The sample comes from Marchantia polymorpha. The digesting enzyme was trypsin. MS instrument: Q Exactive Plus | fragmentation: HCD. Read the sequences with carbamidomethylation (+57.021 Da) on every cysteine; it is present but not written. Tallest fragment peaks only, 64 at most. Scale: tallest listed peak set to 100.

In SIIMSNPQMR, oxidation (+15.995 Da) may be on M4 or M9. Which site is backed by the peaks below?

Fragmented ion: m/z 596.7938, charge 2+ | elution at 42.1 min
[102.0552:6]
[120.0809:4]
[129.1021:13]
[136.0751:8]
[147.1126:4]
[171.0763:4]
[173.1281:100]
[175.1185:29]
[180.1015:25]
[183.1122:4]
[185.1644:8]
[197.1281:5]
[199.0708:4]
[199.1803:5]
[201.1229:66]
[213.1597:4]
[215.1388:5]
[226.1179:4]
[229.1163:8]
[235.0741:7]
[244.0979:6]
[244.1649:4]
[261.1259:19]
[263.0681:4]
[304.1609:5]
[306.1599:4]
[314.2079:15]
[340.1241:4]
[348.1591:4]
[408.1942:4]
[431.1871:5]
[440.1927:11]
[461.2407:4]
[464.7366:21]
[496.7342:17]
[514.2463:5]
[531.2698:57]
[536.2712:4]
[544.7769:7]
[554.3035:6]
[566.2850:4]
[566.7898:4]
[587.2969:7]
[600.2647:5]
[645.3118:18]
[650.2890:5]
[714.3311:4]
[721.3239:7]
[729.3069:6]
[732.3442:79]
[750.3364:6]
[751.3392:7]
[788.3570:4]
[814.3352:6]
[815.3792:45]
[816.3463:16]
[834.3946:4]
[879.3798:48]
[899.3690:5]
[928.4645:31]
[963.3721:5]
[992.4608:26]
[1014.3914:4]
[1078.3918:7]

Modification site M4, peptide SIIM[Oxidation]SNPQMR. The observation of y4 at 531.2698, y5 at 645.3118 and y6 at 732.3442 is consistent with M4 and inconsistent with M9.

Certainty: almost certain, 99%
Fragment assignments: 173.1281 a2, 175.1185 y1, 183.1122 b2-H2O, 201.1229 b2, 226.1179 int PQ, 235.0741 int M[Oxidation]S, 261.1259 int IM[Oxidation], 306.1599 y2, 314.2079 b3, 348.1591 int IM[Oxidation]S, 408.1942 y7-CH4SO 2+, 431.1871 y7-H2O 2+, 440.1927 y7 2+, 461.2407 b4, 464.7366 y8-CH4SO 2+, 496.7342 y8 2+, 514.2463 y4-NH3, 531.2698 y4, 645.3118 y5, 714.3311 y6-H2O, 732.3442 y6, 815.3792 y7-CH4SO, 879.3798 y7, 928.4645 y8-CH4SO, 992.4608 y8